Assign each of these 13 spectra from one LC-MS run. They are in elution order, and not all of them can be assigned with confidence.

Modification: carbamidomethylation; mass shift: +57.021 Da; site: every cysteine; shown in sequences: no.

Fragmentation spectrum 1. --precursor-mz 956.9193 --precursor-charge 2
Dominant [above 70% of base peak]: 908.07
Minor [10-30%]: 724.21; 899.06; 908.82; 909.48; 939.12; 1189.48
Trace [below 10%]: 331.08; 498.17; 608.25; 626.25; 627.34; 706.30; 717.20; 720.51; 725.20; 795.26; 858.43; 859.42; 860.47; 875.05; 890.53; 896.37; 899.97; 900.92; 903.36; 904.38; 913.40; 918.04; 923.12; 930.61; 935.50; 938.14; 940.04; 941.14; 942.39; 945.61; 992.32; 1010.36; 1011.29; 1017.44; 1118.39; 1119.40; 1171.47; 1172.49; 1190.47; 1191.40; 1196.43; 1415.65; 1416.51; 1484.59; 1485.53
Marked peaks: 908.07 (p-H3PO4 2+); 1189.48 (b11); 724.21 (y6); 1190.47 (b11 isotope); 626.25 (y6-H3PO4); 903.36 (b8); 1484.59 (b14-H3PO4); 717.20 (b6); 795.26 (y7); 725.20 (y6 isotope); 1010.36 (y9); 1485.53 (b14-H3PO4 isotope); 1118.39 (b10); 706.30 (y6-H2O); 1119.40 (b10 isotope); 1017.44 (b9); 1171.47 (b11-H2O); 1011.29 (y9 isotope); 627.34 (y6-H3PO4 isotope); 498.17 (y4)
Call: SREQSESVNTAPES[Phospho]PSK
Estimated probability: 0.90
Close rivals: SREQSESVNTAPESPS[Phospho]K, probability 0.05
The doubt is over which residue is modified.
Error: +1.5 ppm | Cleavages seen: 6 of 16 | Observed mass: 1911.824 Da | Order taken from the database: S1-E6, S7-V8, P12-E13, S14-K17

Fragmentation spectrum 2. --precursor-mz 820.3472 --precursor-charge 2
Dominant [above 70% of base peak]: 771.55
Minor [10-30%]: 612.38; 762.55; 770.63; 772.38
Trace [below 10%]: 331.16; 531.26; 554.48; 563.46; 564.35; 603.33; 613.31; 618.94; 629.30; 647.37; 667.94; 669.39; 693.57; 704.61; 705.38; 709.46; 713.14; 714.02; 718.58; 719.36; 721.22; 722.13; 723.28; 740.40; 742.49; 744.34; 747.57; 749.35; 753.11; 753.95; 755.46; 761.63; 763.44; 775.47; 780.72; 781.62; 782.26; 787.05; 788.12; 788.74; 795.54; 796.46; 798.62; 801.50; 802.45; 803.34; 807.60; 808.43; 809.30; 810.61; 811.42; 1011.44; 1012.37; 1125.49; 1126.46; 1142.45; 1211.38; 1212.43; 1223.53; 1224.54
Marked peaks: 771.55 (p-H3PO4 2+); 612.38 (y10 2+); 802.45 (y7-H3PO4); 1211.38 (b11-H3PO4); 803.34 (y7-H3PO4 isotope); 1223.53 (y10); 331.16 (y3); 603.33 (y10-H2O 2+); 531.26 (y5-H3PO4); 1212.43 (b11-H3PO4 isotope); 667.94 (y11-H2O 2+); 1224.54 (y10 isotope)
Call: GVMEPPERDMS[Phospho]PSK
Estimated probability: 0.95
Error: +0.9 ppm | Cleavages seen: 2 of 13 | Observed mass: 1638.680 Da | Order taken from the database: G1-E4, P5-S11, P12-K14

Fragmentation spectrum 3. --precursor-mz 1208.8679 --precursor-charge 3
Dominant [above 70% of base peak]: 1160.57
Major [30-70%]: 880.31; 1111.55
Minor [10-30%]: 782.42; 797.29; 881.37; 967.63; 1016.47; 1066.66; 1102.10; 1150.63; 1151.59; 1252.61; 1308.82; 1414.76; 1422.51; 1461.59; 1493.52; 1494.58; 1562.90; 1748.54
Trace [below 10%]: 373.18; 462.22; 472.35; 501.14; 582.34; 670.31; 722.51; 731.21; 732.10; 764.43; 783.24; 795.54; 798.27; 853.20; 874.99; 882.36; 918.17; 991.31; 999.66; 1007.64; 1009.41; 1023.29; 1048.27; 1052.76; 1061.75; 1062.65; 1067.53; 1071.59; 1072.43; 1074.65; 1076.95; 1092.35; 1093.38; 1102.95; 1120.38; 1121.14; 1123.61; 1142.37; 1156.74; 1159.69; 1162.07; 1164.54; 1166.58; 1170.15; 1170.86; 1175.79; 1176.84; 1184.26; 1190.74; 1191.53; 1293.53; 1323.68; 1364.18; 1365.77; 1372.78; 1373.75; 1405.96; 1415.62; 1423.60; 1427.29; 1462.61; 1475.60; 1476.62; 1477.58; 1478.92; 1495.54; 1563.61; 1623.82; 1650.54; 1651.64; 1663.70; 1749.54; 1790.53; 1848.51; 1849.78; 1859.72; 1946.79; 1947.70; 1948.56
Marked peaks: 880.31 (y8); 1066.66 (y20 2+); 1414.76 (y27 2+); 1102.10 (y21 2+); 1493.52 (b15); 1151.59 (b11); 1562.90 (y30 2+); 1422.51 (b14); 881.37 (y8 isotope); 782.42 (y8-H3PO4); 1494.58 (b15 isotope); 1308.82 (b26 2+); 1461.59 (y13); 797.29 (b8); 1462.61 (y13 isotope); 1423.60 (b14 isotope); 1563.61 (b32-H3PO4 2+); 991.31 (y9-H2O); 1365.77 (y27-H3PO4 2+); 501.14 (b5); 1166.58 (y22 2+); 798.27 (b8 isotope); 1293.53 (b13); 1475.60 (b15-H2O); 1859.72 (b19-H2O)
Call: DGQAEPAQPEQAAEAPAESSAQPNQLEPGASS[Phospho]PER
Estimated probability: 0.65
Close rivals: DGQAEPAQPEQAAEAPAESSAQPNQLEPGAS[Phospho]SPER, probability 0.20
The doubt is over which residue is modified.
Observed mass: 3623.582 Da

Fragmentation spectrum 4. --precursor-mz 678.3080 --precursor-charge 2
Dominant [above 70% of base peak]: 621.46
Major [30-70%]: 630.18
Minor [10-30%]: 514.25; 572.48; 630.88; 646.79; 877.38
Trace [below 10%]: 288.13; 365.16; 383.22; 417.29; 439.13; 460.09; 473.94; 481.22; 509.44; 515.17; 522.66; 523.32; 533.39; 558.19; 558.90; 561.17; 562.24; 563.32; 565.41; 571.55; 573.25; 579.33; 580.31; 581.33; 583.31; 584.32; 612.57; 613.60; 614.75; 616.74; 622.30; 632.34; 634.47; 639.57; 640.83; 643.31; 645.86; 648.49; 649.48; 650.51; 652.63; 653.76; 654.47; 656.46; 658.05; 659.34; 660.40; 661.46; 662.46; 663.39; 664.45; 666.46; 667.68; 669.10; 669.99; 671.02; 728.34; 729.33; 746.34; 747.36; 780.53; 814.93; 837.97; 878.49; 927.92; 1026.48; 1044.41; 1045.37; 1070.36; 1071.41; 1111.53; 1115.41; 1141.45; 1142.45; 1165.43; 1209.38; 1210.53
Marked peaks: 514.25 (y5-NH3); 571.55 (y11 2+); 515.17 (y5-NH3 isotope); 1070.36 (y10); 1071.41 (y10 isotope); 1111.53 (b12-H3PO4)
Call: DVAGDAS[Phospho]ESALLK
Estimated probability: 0.65
Close rivals: DVAGDASES[Phospho]ALLK, probability 0.20
The doubt is over which residue is modified.
Observed mass: 1354.601 Da

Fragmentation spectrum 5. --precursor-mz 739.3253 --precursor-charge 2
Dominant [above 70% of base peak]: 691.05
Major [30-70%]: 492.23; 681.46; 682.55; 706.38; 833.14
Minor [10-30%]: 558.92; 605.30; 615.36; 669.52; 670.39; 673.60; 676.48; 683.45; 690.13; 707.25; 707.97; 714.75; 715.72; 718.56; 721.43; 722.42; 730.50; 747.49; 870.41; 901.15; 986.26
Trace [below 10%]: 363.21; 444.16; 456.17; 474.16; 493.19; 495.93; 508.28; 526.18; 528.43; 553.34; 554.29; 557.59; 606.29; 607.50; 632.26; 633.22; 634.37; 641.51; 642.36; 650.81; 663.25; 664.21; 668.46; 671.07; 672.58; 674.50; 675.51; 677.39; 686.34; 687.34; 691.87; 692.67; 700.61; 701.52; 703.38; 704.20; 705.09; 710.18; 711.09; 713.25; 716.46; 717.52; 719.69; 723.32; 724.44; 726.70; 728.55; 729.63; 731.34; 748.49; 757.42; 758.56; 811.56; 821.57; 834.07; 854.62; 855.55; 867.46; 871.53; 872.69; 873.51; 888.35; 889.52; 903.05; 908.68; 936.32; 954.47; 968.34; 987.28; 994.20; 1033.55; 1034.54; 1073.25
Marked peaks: 492.23 (y4); 730.50 (p-H2O 2+); 676.48 (y6); 615.36 (y11 2+); 747.49 (y7); 986.26 (b9); 605.30 (y5); 493.19 (y4 isotope); 888.35 (b9-H3PO4); 987.28 (b9 isotope); 677.39 (y6 isotope); 968.34 (b9-H2O); 606.29 (y5 isotope); 748.49 (y7 isotope); 713.25 (b6-H2O); 633.22 (b6-H3PO4); 704.20 (b7-H3PO4); 363.21 (y3); 632.26 (b5)
Call: FTTS[Phospho]DVAAIETDK
Estimated probability: 0.50
Close rivals: FTT[Phospho]SDVAAIETDK, probability 0.35; FT[Phospho]TSDVAAIETDK, probability 0.15
The doubt is over which residue is modified.
Observed mass: 1476.636 Da

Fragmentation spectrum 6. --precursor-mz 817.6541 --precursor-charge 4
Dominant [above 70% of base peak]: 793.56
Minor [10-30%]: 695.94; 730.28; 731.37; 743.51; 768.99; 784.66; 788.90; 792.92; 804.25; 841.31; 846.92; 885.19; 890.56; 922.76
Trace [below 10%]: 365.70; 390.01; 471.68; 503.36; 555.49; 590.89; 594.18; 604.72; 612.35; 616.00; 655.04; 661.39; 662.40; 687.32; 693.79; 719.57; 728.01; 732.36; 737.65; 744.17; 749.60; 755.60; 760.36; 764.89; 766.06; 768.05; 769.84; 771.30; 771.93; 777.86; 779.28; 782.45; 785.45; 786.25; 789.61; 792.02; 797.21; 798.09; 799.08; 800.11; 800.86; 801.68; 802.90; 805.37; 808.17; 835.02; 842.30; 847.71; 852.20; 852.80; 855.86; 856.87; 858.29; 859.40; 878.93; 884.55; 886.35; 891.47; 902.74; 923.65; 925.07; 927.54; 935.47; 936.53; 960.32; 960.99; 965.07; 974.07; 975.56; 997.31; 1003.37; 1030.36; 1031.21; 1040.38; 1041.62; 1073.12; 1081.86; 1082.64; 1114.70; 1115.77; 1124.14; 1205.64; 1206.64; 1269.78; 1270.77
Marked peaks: 793.56 (p-H3PO4 4+); 730.28 (y7); 890.56 (y16 2+); 922.76 (y24 3+); 695.94 (b12-H3PO4 2+); 885.19 (y23 3+); 768.99 (y14-H2O 2+); 731.37 (y7 isotope); 743.51 (y20 3+); 974.07 (y17 2+); 960.32 (y25 3+); 604.72 (b10 2+); 503.36 (b4)
Call: M[Oxidation]NQLLSRT[Phospho]PALS[Phospho]PQRPLTTQQPQSGTLK
Estimated probability: 0.65
Close rivals: M[Oxidation]NQLLS[Phospho]RTPALS[Phospho]PQRPLTTQQPQSGTLK, probability 0.35
The doubt is over which residue is modified.
Observed mass: 3266.587 Da

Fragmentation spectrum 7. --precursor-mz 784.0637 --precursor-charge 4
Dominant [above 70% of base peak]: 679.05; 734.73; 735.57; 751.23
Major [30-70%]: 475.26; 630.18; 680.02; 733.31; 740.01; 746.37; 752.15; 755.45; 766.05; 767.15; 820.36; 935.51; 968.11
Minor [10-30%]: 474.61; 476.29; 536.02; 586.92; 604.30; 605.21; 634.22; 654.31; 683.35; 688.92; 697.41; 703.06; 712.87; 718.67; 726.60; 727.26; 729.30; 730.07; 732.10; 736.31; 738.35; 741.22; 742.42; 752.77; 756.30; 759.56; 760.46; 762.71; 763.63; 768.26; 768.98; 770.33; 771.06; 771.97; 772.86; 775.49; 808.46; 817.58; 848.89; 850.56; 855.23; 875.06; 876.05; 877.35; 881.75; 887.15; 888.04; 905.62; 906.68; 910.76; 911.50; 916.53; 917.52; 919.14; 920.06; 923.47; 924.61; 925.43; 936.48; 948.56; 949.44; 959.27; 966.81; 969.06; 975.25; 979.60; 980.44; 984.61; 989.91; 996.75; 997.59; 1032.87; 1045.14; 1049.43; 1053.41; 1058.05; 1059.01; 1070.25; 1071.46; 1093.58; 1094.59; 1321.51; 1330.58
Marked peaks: 475.26 (y4); 733.31 (y6); 935.51 (b17-H3PO4 2+); 820.36 (y7); 604.30 (y5); 984.61 (b17 2+); 1058.05 (b18 2+); 923.47 (b9); 476.29 (y4 isotope); 1093.58 (b19 2+); 948.56 (y8)
Call: EGTQASEGYFS[Phospho]QSQEEEFAQSEEPCAK
Estimated probability: 0.65
Close rivals: EGTQASEGYFSQS[Phospho]QEEEFAQSEEPCAK, probability 0.20
The doubt is over which residue is modified.
Observed mass: 3132.226 Da

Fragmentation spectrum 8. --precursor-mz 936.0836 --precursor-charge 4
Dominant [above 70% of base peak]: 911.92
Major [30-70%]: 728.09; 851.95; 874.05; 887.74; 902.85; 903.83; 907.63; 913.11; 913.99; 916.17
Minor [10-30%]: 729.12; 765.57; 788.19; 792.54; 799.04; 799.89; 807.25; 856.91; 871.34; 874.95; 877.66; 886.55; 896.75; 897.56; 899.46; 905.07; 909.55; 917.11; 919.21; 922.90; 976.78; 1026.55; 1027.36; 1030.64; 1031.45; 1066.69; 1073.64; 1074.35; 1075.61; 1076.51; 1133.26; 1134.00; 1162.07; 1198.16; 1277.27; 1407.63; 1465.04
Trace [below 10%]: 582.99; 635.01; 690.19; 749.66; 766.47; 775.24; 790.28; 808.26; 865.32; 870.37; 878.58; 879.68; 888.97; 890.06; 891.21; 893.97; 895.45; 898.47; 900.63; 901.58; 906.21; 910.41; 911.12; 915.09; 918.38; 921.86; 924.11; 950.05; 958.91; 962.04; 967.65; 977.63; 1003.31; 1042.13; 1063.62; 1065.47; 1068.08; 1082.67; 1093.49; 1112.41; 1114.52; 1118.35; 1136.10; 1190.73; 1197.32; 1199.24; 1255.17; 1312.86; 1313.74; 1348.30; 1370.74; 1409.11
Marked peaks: 911.92 (p-H3PO4 4+); 916.17 (y7); 917.11 (y7 isotope); 1162.07 (b21 2+); 856.91 (b15 2+); 1026.55 (b18 2+); 788.19 (y6); 1255.17 (b23 2+); 958.91 (y17 2+); 690.19 (y6-H3PO4); 1003.31 (y8); 962.04 (b17 2+); 1348.30 (y11); 1118.35 (y9)
Call: FSEM[Oxidation]MDHMGGDEDVDLPEVDGADDDSQDS[Phospho]DDEK
Estimated probability: 0.35
Close rivals: FSEMM[Oxidation]DHMGGDEDVDLPEVDGADDDSQDS[Phospho]DDEK, probability 0.30; FSEMMDHM[Oxidation]GGDEDVDLPEVDGADDDSQDS[Phospho]DDEK, probability 0.30
The doubt is over which residue is modified.
Observed mass: 3740.305 Da

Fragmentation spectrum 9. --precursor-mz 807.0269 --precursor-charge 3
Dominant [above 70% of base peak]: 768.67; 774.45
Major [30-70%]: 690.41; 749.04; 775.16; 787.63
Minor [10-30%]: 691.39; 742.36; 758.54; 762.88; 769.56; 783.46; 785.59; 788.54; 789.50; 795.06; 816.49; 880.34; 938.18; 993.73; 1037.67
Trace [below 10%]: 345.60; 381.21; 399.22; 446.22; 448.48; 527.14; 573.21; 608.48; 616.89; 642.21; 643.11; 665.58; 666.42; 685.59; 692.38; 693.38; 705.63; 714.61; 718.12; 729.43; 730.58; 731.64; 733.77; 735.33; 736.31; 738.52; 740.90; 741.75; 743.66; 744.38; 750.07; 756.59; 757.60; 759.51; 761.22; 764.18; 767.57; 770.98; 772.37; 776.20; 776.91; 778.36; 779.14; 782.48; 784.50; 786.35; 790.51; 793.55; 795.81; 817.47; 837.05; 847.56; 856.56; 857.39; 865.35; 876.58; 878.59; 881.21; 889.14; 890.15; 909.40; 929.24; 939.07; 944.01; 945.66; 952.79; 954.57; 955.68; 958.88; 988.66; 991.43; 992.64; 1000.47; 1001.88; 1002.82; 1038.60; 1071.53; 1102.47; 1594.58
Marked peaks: 774.45 (p-H3PO4 3+); 690.41 (y6); 787.63 (y14 2+); 691.39 (y6 isotope); 789.50 (y7); 938.18 (y17 2+); 880.34 (y16 2+); 1037.67 (y19 2+); 778.36 (y14-H2O 2+); 790.51 (y7 isotope); 738.52 (y14-H3PO4 2+); 876.58 (y8); 381.21 (y3); 837.05 (y15 2+); 399.22 (b4-H2O); 1071.53 (b10-H2O); 642.21 (b6-H2O); 988.66 (y19-H3PO4 2+); 991.43 (y9); 608.48 (b12-H3PO4 2+); 616.89 (y12-H3PO4 2+)
Call: ESEAQDSVSRGS[Phospho]DDSVPVISFK
Estimated probability: 0.75
Close rivals: ESEAQDSVS[Phospho]RGSDDSVPVISFK, probability 0.20
The doubt is over which residue is modified.
Observed mass: 2418.059 Da

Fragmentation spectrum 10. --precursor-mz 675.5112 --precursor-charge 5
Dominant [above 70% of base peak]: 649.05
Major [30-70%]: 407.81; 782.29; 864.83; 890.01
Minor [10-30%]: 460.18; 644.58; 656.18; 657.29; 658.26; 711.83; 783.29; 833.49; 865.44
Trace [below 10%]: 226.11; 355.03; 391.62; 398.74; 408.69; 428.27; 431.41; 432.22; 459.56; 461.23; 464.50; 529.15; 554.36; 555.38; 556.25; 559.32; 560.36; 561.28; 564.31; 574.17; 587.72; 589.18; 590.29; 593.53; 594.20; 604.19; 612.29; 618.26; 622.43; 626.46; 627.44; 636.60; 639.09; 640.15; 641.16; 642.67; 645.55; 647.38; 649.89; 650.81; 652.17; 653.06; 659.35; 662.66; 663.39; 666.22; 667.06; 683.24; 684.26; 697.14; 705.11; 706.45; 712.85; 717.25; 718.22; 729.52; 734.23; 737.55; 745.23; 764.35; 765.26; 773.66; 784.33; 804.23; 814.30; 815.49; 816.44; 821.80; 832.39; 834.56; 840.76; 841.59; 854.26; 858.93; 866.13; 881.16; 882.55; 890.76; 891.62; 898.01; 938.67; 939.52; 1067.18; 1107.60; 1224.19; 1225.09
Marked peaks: 864.83 (y22 3+); 407.81 (y7 2+); 782.29 (b8); 656.18 (p-H3PO4 5+); 783.29 (b8 isotope); 460.18 (y4); 1224.19 (b22 2+); 814.30 (y7); 683.24 (b7); 589.18 (y5); 717.25 (y6); 815.49 (y7 isotope); 461.23 (y4 isotope); 594.20 (b6-H2O); 684.26 (b7 isotope); 666.22 (b7-NH3); 590.29 (y5 isotope); 612.29 (b6)
Call: SPPDQSAVPNT[Phospho]PPST[Phospho]PVKLEEDLPQEPTSR
Estimated probability: 0.55
Close rivals: SPPDQSAVPNT[Phospho]PPS[Phospho]TPVKLEEDLPQEPTSR, probability 0.30
The doubt is over which residue is modified.
Observed mass: 3372.520 Da

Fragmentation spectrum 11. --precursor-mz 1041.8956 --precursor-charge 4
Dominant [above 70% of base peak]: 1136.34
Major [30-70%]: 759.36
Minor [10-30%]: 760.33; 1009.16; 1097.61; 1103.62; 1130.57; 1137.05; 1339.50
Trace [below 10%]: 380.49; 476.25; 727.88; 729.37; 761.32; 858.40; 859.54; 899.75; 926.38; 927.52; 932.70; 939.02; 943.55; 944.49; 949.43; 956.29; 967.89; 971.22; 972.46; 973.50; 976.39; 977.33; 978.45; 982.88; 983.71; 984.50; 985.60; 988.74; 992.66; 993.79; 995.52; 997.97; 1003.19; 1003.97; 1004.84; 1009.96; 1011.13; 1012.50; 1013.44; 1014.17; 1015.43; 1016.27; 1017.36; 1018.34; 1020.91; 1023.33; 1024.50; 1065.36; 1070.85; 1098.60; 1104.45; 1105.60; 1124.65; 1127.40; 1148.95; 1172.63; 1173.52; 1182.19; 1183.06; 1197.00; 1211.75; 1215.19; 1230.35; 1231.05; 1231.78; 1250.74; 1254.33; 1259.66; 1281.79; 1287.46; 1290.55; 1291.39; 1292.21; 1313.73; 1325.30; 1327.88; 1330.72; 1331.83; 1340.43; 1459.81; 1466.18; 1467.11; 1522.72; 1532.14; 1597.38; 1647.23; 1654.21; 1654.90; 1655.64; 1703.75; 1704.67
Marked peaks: 1136.34 (b29 3+); 759.36 (y7); 1103.62 (y10); 760.33 (y7 isotope); 1339.50 (b22 2+); 1703.75 (b29 2+); 993.79 (y27-H3PO4 3+); 944.49 (b7); 972.46 (y9); 1104.45 (y10 isotope); 973.50 (y9 isotope); 926.38 (b7-H2O); 1290.55 (b22-H3PO4 2+); 927.52 (b7-H2O isotope); 1654.90 (b29-H3PO4 2+); 858.40 (y8); 476.25 (y4)
Call: EETEYEYSGS[Phospho]EEEDDS[Phospho]HGEEGEPSSIMNVPGESTLR
Estimated probability: 0.20
Close rivals: EETEYEYS[Phospho]GSEEEDDS[Phospho]HGEEGEPSSIMNVPGESTLR, probability 0.15; EETEYEYS[Phospho]GS[Phospho]EEEDDSHGEEGEPSSIMNVPGESTLR, probability 0.15; EET[Phospho]EYEYSGSEEEDDS[Phospho]HGEEGEPSSIMNVPGESTLR, probability 0.05
The doubt is over which residue is modified.
Observed mass: 4163.553 Da

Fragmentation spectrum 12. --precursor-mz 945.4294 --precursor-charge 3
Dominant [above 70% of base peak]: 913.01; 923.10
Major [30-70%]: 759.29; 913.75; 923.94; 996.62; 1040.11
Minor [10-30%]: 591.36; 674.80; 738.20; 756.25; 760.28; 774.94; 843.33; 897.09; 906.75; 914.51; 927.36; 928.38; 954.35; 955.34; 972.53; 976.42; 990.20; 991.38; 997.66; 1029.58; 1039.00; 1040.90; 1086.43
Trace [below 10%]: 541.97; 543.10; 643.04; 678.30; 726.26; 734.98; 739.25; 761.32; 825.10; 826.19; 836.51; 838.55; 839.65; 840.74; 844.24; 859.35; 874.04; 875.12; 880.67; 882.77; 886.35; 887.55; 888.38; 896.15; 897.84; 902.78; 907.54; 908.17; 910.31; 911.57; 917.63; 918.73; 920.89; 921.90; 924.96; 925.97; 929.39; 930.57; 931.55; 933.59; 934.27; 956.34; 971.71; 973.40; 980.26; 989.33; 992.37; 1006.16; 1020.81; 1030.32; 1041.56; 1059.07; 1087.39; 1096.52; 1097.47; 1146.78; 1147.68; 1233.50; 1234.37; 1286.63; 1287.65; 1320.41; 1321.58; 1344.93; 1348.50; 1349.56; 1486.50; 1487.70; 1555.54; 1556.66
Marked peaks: 913.01 (p-H3PO4 3+); 923.10 (y16 2+); 759.29 (y6); 996.62 (y17 2+); 1040.11 (y18 2+); 760.28 (y6 isotope); 990.20 (b9); 591.36 (y10 2+); 991.38 (b9 isotope); 955.34 (y8); 843.33 (b8); 774.94 (y13 2+); 1029.58 (b19-H2O 2+); 674.80 (y11 2+); 738.20 (b7-H2O); 756.25 (b7); 956.34 (y8 isotope); 1286.63 (b12); 643.04 (b6); 1348.50 (y11); 1096.52 (y19 2+); 844.24 (b8 isotope); 1486.50 (b14); 1287.65 (b12 isotope); 1487.70 (b14 isotope)
Call: DPEEATLSFPAQSLS[Phospho]PEPVPQEEEK
Estimated probability: 0.95
Error: +2.9 ppm | Cleavages seen: 9 of 24 | Observed mass: 2833.266 Da | Order taken from the database: D1-T6, P10-Q12, S13-L14, P16-E17, P18-V19, P20-K25

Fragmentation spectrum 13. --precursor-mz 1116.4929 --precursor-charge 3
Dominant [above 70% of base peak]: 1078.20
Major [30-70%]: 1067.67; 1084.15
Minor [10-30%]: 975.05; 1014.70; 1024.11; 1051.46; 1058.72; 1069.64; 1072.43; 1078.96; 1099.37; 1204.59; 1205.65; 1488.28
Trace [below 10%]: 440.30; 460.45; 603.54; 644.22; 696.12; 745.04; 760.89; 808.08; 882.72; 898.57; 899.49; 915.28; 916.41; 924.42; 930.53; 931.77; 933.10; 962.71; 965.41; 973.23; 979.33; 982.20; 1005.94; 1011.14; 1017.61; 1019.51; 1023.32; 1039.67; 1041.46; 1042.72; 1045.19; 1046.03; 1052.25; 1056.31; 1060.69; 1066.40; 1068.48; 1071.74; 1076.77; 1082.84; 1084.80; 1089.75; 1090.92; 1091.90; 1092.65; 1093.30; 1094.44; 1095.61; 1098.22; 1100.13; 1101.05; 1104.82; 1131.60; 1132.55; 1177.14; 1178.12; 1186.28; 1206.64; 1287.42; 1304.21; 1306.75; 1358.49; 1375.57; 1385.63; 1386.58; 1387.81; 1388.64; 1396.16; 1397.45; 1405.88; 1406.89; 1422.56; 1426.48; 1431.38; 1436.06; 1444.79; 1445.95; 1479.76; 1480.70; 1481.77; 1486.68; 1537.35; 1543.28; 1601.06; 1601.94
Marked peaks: 1084.15 (p-H3PO4 3+); 1204.59 (y10); 1205.65 (y10 isotope); 1072.43 (b18 2+ or b19-H3PO4 2+); 1051.46 (y17-H2O 2+); 1405.88 (y24 2+); 1023.32 (b18-H3PO4 2+); 1131.60 (b10); 930.53 (y15 2+); 1385.63 (y11); 696.12 (b13-H3PO4 2+); 1017.61 (b9); 1386.58 (y11 isotope); 1388.64 (y12-H3PO4); 1431.38 (b25-H3PO4 2+); 1132.55 (b10 isotope); 916.41 (b8); 882.72 (b16-H3PO4 2+); 1486.68 (y12); 440.30 (b4-H3PO4); 1375.57 (b12); 933.10 (b17-H3PO4 2+)
Call: KLES[Phospho]PPPSTNPFLEDETT[Phospho]PEM[Oxidation]EELALEK
Estimated probability: 0.85
Close rivals: KLESPPPS[Phospho]TNPFLEDETT[Phospho]PEM[Oxidation]EELALEK, probability 0.10
The doubt is over which residue is modified.
Error: +2.3 ppm | Cleavages seen: 9 of 27 | Observed mass: 3346.457 Da | Order taken from the database: K1-S4, P5-S8, P11-F12, E14-E16, P19-K28

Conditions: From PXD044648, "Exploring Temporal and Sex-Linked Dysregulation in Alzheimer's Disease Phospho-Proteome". Species of origin: Mus musculus. Recorded for this sample: material: hippocampus; time: 9 months of age; extract: TiO2-enriched phosphopeptides. Protease: trypsin. The measurements used LTQ Orbitrap Elite as the mass spectrometer and CID for fragmentation. Fragments were measured at unit resolution, so match them within 0.5 m/z.